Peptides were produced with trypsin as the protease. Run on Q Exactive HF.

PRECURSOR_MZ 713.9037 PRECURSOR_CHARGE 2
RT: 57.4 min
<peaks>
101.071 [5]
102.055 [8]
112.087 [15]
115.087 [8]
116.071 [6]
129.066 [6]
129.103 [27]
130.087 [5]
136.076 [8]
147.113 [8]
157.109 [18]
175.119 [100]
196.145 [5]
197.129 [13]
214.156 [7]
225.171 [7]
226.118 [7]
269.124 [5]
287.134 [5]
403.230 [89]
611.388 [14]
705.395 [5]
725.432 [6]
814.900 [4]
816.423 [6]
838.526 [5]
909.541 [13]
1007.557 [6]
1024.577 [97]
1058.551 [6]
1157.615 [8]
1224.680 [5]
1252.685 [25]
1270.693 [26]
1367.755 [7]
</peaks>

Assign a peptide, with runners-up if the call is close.
RLVLENLADVER (confidence 99%)

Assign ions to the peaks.
m/z 102.06: imm. E
m/z 112.09: imm. R-17
m/z 157.11: y1-18
m/z 175.12: y1
m/z 287.13: y2-17
m/z 403.23: y3
m/z 611.39: b5
m/z 705.40: precursor-17^2+
m/z 725.43: b6
m/z 816.42: y7
m/z 909.54: b8
m/z 1007.56: b9-17
m/z 1024.58: b9
m/z 1058.55: y9
m/z 1157.62: y10
m/z 1252.69: b11
m/z 1270.69: y11

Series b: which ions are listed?
b5, b6, b8, b9 and b11.

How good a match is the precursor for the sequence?
Taking 713.9043 as the calculated m/z, the error equals -0.8 ppm.

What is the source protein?
Aminopeptidase N (pepN, A0AAJ6ARN3, Microbacterium maritypicum), residues 828 to 839 (shared; other genes: 1).

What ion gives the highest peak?
mz=175.119; ion=y1; description=the last residue (R), charge 1+